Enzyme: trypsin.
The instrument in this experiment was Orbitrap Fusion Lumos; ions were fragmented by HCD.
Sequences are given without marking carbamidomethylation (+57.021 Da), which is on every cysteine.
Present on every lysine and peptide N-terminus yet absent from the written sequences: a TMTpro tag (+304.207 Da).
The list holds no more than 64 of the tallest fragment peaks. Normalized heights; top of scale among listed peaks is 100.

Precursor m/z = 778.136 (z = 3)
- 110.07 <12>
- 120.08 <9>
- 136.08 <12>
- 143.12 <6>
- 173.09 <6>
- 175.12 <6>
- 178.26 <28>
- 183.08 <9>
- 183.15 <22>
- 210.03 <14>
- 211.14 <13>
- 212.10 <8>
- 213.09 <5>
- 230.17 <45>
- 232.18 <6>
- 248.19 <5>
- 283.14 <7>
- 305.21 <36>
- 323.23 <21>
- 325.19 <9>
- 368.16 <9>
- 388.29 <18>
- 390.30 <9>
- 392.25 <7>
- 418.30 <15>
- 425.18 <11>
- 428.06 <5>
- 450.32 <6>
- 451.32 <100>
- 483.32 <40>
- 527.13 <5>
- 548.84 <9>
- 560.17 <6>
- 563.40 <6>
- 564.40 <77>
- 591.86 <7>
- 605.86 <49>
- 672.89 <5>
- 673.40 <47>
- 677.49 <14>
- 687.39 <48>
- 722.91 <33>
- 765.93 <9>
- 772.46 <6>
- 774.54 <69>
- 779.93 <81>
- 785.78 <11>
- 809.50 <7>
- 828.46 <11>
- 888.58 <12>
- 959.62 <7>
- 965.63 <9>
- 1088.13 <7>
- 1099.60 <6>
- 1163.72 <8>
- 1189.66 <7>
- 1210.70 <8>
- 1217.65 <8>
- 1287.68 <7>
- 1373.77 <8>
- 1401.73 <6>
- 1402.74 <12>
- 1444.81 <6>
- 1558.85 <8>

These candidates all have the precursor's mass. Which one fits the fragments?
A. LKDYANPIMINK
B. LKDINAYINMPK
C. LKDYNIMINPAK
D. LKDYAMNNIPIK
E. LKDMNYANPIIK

The answer is E. b and y ions matched to peaks: 4 for A, 4 for B, 4 for C, 11 for D and 19 for E.

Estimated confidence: firm
Annotated peaks:
136.08  Y immonium
183.15  internal PI-CO
211.14  internal PI
212.10  internal NP
283.14  internal ANP
305.21  cleaved tag
325.19  internal NPI
390.30  a1
418.30  b1
451.32  y1
483.32  b3(2+)
548.84  b4(2+)
564.40  y2
605.86  b5(2+)
677.49  y3
687.39  b6(2+)
722.91  b7(2+)
772.46  p-NH3(3+)
774.54  y4
779.93  b8(2+)
828.46  b9(2+)
888.58  y5
959.62  y6
965.63  b3
1210.70  b5
1373.77  b6
1444.81  b7
1558.85  b8